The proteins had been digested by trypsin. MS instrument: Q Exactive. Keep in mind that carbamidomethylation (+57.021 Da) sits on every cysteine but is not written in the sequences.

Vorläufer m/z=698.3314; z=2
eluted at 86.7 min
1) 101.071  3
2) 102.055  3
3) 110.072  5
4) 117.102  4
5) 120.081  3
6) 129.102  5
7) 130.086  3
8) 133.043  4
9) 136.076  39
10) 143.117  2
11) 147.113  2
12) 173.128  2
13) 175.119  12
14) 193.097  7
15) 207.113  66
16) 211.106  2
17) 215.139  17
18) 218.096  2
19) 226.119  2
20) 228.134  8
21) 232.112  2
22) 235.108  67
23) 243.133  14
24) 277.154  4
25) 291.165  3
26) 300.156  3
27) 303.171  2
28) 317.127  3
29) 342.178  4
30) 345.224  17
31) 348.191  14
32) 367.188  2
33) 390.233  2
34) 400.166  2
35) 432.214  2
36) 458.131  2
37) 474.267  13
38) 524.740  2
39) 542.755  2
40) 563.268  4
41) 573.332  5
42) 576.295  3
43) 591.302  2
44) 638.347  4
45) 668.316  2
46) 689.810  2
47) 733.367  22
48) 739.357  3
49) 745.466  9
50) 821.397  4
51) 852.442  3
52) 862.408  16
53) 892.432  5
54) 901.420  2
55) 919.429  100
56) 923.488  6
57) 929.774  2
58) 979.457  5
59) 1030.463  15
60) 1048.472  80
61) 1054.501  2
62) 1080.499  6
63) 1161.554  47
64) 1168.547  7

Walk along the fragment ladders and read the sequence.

Precursor (2+) at m/z 698.3314: neutral mass 1394.648 Da.

For the y series, read from the C-terminus and start from water plus a proton (19.018):
y1 175.119: +156.101 = R
y3 345.224: +170.105 = a gap (could be A + V, or G + L/I, in either order)
y4 474.267: +129.043 = E
y5 573.332: +99.065 = V
y6 733.367: +160.035 = C(+57.02)
y7 862.408: +129.041 = E
y8 919.429: +57.021 = G
y9 1048.472: +129.043 = E
y10 1161.554: +113.082 = L/I
From the last y ion to the intact peptide (MH+): 234.10 = a gap (could be A + Y, or F + S, or H + P, in either order)

From a start of one proton (1.007), the b ions read from the N-terminal end:
b2 235.108: +234.101 = a gap (could be A + Y, or F + S, or H + P, in either order)
b3 348.191: +113.083 = L/I

Sequence with mass gaps: {234.101}LEGECVE{170.105}R. L stands for leucine or isoleucine, which have the same mass.

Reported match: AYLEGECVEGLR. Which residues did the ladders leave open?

234.101 Da is AY, whose residues add up to 234.100.
170.105 Da is GL, whose residues add up to 170.106.
Its calculated mass is 1394.650 Da, and the precursor gives 1394.648.

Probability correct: 99%
Interpreted peaks: Imm-E at 102.055, Imm-C(cam) at 133.043, Imm-Y at 136.076, y1 at 175.119, a2 at 207.113, internal-LE-CO at 215.139, b2 at 235.108, internal-LE at 243.133, internal-YL at 277.154, internal-LEG at 300.156, y3 at 345.224, b3 at 348.191, y6++ at 367.188, y4 at 474.267, y9++ at 524.740, y5 at 573.332, y6 at 733.367, y7 at 862.408, y8-H2O at 901.420, y8 at 919.429, y9-H2O at 1030.463, y9 at 1048.472, y10 at 1161.554
Probable second peptide in the scan: VQNMALYADVSGK (2+), giving y1 at 147.113, b2 at 228.134, y3 at 291.165, b3 at 342.178, y4 at 390.233, y6 at 576.295, y7 at 739.357, y8 at 852.442, y9 at 923.488